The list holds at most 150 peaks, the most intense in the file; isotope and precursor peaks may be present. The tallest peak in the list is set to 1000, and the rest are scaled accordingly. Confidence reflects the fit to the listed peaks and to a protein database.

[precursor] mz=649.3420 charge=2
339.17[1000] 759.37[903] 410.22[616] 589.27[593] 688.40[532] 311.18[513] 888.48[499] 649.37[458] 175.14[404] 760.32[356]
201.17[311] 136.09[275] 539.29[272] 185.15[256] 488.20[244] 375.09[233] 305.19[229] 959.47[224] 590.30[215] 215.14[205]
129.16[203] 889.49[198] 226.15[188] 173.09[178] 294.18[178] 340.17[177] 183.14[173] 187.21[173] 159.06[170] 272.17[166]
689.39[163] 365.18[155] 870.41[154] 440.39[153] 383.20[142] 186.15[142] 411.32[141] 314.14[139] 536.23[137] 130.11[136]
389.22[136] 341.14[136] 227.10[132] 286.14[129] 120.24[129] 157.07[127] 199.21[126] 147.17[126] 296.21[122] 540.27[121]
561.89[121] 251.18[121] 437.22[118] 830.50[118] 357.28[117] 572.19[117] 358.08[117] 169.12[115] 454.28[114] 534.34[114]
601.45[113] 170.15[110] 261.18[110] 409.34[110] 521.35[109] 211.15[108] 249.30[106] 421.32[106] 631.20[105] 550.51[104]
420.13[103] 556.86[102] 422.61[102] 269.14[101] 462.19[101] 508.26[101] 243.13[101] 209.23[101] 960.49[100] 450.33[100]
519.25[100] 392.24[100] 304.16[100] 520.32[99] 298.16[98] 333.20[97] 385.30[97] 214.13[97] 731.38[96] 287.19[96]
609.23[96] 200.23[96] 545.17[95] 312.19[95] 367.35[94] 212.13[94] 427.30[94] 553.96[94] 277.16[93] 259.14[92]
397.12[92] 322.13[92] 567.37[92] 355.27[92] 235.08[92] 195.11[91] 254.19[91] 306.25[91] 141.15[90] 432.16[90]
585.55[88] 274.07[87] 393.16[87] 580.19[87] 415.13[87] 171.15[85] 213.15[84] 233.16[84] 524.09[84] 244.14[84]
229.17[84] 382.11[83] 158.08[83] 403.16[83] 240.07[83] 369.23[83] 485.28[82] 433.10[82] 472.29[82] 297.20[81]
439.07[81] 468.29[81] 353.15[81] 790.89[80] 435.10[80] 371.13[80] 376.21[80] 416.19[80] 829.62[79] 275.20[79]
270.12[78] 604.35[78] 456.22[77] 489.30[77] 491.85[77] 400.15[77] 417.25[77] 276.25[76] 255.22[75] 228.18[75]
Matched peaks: y1 = 175.14, y2 = 304.16, y4 = 488.20, y5 = 589.27, y6 = 688.40, y7 = 759.37, y8 = 888.48, y9 = 959.47, b2 = 226.15, b3 = 339.17, b4 = 410.22, b5 = 539.29, y1-H2O = 157.07, b3-NH3 = 322.13, b4-H2O = 392.24, a3 = 311.18, b4 isotope = 411.32, y4 isotope = 489.30, b5 isotope = 540.27, y5 isotope = 590.30, y6 isotope = 689.39, y7 isotope = 760.32, y8 isotope = 889.49, y9 isotope = 960.49
Ranking:
1. [Ammonia-loss]-QNLAEAVTLAER [0.99]
Mods: ammonia loss on the N-terminus; Theoretical neutral mass: 1296.6674 Da; Precursor mass error: +1.6 ppm; Share of listed intensity explained: 35%; Bonds covered: 9 of 11; From protein: Golgin subfamily A member 5 (Golga5, Q9QYE6); Position in protein: 385-396; Organism: Mus musculus; Observed mass: 1296.669 Da

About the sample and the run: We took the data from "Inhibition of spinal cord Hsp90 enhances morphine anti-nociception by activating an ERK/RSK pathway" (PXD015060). Species of origin: Mus musculus. The sample: material: spinal cord lysate; extract: SDS-PAGE gel slice, in-gel trypsin digest. Measured on Orbitrap Fusion Lumos. MS2 resolution: low (0.5 m/z tolerance).